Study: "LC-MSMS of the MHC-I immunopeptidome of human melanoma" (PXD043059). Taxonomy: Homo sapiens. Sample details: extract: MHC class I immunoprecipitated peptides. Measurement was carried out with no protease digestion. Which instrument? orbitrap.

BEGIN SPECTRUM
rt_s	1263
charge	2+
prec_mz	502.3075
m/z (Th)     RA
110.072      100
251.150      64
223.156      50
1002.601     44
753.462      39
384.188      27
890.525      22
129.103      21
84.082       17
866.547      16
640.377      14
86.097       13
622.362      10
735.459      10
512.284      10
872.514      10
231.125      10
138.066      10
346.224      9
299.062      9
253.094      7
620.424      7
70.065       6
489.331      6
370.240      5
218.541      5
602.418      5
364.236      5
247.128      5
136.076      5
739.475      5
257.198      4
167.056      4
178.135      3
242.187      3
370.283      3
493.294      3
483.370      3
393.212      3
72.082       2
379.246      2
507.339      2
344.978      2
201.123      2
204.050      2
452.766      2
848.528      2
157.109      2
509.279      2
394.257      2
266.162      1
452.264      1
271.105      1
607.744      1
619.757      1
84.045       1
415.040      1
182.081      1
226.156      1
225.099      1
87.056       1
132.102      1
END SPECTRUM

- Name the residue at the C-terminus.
  Leucine or isoleucine (L/I)

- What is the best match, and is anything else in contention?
  #1 HLLKKHDI, probability 0.99

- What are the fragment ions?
  y1 = 132.102, y2 = 247.128, y3 = 384.188, y4 = 512.284, y5 = 640.377, y6 = 753.462, y7 = 866.547, b2 = 251.150, b3 = 364.236, b5 = 620.424, b6++ = 379.246, b7 = 872.514, y5-H2O = 622.362, y7-H2O = 848.528, b3-H2O = 346.224, b5-H2O = 602.418, b6-H2O = 739.475, b6-H2O++ = 370.240, a2 = 223.156, int HD-CO = 225.099, int LK = 242.187, int HD = 253.094, int KK = 257.198, int KH = 266.162, int LKK = 370.283, int KKH = 394.257, int LKKH = 507.339, imm K-NH3 = 84.082, imm L/I = 86.097, imm H = 110.072

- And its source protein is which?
  TBC1 domain family member 5 (TBC1D5, Q92609), residues 307 to 314.